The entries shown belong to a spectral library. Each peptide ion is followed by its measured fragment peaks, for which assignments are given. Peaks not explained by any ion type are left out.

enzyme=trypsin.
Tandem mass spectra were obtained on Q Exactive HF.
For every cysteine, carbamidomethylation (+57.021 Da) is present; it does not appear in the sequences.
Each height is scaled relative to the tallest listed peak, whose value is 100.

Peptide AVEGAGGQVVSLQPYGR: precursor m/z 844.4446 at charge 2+
492.256; 100 "y4" / 820.430; 80 "y7" / 1260.667; 62 "y12" / 919.509; 60 "y8" /
1018.568; 20 "y9" / 1203.652; 17 "y11" / 143.118; 17 "a2" / 620.317; 14 "y5" /
243.109; 13 "int. GGQ" / 1146.615; 13 "y10" / 171.113; 12 "b2"
Assignment confidence: 99%